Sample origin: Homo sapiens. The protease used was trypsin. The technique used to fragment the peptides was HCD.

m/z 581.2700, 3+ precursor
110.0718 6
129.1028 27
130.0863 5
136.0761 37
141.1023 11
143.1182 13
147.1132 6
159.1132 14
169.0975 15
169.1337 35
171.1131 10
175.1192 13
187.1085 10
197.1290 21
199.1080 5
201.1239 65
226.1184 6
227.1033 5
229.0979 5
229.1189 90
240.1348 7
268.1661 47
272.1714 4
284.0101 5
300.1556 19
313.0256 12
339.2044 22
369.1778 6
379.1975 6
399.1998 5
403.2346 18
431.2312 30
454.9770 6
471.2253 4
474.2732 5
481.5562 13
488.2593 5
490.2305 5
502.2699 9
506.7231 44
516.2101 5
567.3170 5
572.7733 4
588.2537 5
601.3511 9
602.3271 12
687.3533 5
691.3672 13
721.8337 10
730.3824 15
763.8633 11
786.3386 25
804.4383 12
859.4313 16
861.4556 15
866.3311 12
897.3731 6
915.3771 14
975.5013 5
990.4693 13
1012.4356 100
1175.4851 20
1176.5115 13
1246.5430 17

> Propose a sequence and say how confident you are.
#1 VEAPVAYPEGENSHDK: 0.90

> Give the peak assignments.
110.0718: imm H, 129.1028: y1-H2O, 130.0863: y1-NH3, 136.0761: imm Y, 141.1023: internal AP-CO, 143.1182: internal VA-CO, 147.1132: y1, 169.0975: internal AP, 169.1337: internal PV-CO, 171.1131: internal VA, 197.1290: internal PV, 199.1080: internal PE-CO, 201.1239: a2, 227.1033: internal PE, 229.1189: b2, 268.1661: internal APV, 300.1556: b3, 339.2044: internal APVA, 379.1975: b4-H2O, 399.1998: y3, 431.2312: internal PVAY, 481.5562: y13^3, 506.7231: y9^2, 567.3170: b6, 588.2537: y10^2, 721.8337: y13^2, 730.3824: b7, 786.3386: y7, 897.3731: y8-H2O, 915.3771: y8, 1012.4356: y9, 1246.5430: y11